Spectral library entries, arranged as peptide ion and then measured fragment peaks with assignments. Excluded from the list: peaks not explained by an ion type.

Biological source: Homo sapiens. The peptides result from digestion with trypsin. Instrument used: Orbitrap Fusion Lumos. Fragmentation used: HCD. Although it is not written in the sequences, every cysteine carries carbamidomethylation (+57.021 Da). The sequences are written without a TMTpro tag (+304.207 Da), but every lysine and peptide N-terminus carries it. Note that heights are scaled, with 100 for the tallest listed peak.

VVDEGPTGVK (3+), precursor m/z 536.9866
171.113|12 "internal PT-CO"
181.097|8 "internal PT-H2O"
199.107|4 "internal PT"
238.118|10 "internal GPT-H2O"
245.077|6 "internal DE"
256.129|6 "internal GPT"
305.214|7 "intact tag"
376.288|7 "a1"
403.259|7 "y5++"
404.283|27 "b1"
451.320|100 "y1"
503.352|22 "b2"
550.389|25 "y2"
607.410|45 "y3"
618.379|50 "b3"
690.447|4 "y4-H2O"
708.458|19 "y4"
719.429|6 "a4"
747.421|32 "b4"
786.432|12 "b5-H2O"
804.443|68 "b5"
1059.565|4 "b8"
Probability: 99%

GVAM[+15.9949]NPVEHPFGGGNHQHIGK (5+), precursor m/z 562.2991
110.071|19 "imm(H)"
249.098|8 "internal EH-H2O"
267.108|8 "internal EH"
326.171|6 "internal PVE"
362.236|26 "b1"
379.746|12 "y4++"
433.310|15 "a2"
451.320|6 "y1"
461.304|64 "b2"
463.229|10 "internal PVEH"
508.342|56 "y2"
518.282|10 "y12+++"
532.341|100 "b3"
615.379|5 "b4-CH4SO"
621.426|27 "y3"
654.858|22 "y10++"
672.356|22 "y16+++"
679.377|13 "b4"
728.393|14 "y11++"
758.484|17 "y4"
768.408|8 "y12-NH3++"
776.919|55 "y12++"
793.420|8 "b5"
Probability: 99%

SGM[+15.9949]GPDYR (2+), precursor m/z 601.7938
136.076|4 "imm(Y)"
158.093|2 "y1-NH3"
175.119|7 "y1"
270.109|2 "internal GPD"
321.156|6 "y2-NH3"
338.182|99 "y2"
364.252|2 "a1"
392.247|4 "b1"
449.269|2 "b2"
532.306|3 "b3-CH4SO"
569.795|100 "precursor-CH4SO++"
589.327|4 "b4-CH4SO"
592.788|2 "precursor-H2O++"
596.304|3 "b3"
607.283|4 "y5"
653.326|3 "b4"
747.342|2 "y7-CH4SO"
801.406|41 "b6-CH4SO"
865.405|13 "b6"
Probability: 99%